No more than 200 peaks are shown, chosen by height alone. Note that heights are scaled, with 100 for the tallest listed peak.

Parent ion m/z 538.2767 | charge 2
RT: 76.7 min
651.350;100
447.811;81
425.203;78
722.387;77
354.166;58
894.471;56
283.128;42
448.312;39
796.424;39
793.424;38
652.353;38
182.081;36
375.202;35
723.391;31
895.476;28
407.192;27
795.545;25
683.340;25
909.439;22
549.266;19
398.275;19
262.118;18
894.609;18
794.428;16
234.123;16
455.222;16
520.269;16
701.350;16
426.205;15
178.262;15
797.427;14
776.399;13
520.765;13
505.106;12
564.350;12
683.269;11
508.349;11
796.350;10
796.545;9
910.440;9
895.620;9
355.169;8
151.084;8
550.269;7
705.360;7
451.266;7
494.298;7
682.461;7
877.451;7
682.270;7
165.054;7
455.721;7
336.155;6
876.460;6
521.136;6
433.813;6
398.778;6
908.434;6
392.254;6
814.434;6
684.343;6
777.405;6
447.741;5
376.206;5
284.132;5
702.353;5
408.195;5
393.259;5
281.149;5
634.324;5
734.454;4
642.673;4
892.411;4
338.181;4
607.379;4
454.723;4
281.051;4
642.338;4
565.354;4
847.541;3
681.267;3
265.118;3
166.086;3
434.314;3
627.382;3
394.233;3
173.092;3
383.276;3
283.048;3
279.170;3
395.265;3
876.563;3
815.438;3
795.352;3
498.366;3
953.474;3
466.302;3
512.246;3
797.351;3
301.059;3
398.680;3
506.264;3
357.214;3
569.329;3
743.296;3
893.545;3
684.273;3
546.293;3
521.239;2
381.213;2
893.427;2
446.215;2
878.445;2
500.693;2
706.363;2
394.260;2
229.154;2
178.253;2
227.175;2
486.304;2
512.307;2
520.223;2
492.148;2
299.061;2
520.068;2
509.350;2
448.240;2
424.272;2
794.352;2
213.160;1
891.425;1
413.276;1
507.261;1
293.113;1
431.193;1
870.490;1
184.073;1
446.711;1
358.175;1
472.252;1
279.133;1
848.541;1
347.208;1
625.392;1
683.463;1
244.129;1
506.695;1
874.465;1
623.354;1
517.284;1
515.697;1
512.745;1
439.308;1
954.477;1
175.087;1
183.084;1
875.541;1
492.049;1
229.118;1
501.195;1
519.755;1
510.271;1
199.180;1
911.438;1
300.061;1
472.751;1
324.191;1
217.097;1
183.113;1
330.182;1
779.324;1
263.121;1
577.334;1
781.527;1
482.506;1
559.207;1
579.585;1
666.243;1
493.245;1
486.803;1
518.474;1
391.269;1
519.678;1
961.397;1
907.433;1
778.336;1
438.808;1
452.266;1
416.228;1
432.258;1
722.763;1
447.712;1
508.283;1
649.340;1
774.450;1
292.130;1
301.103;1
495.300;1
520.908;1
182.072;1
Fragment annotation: y1 (182.08), y2 (283.13), y3 (354.17), y4 (425.20), y6 (701.35), y7 (814.43), b2 (262.12), b3 (375.20), b5 (651.35), b6 (722.39), b7 (793.42), b8 (894.47), y2-H2O (265.12), y3-H2O (336.16), y4-H2O (407.19), y6-H2O (683.34), y7-H2O (796.42), b3-NH3 (358.18), b4-NH3 (521.24), b5-NH3 (634.32), b6-NH3 (705.36), b7-NH3 (776.40), b8-H2O (876.46), b8-NH3 (877.45), a2 (234.12), a3 (347.21), a5 (623.35), int AT (173.09), int AAT (244.13), int IAAT (357.21), y1 isotope (183.08), b2 isotope (263.12), y2 isotope (284.13), y3 isotope (355.17), b3 isotope (376.21), y4-H2O isotope (408.20), y4 isotope (426.21), b5 isotope (652.35), y6-H2O isotope (684.34), y6 isotope (702.35), b6-NH3 isotope (706.36), b6 isotope (723.39), b7-NH3 isotope (777.41), b7 isotope (794.43), y7-H2O isotope (797.43), y7 isotope (815.44), b8 isotope (895.48)
Potential peptides: {"NFIYIAATY": "very strong"}
PTMs: none; Chemical formula: C53H74N10O14; Share of listed intensity explained: 57%; Cleavages seen: 6 of 8; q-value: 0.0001; Species: Homo sapiens; Neutral mass: 1074.539 Da; Order not fixed by the main ion series: N1-F2, Y4-I5
Looks chimeric with: EVLGLILRY (2+), giving b2 (229.12), y2 (338.18), y3 (451.27), b5 (512.31), y4 (564.35), b6 (625.39), y6 (734.45), y7 (847.54)

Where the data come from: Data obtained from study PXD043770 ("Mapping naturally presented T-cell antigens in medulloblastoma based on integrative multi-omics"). Material from Homo sapiens was analysed. Sample conditions: material: brain tumor tissue; clinical group: medulloblastoma; extract: HLA class I immunoprecipitation (W6/32). Prep note: protease digestion skipped. Recorded with CID fragmentation (instrument: Orbitrap Fusion Lumos).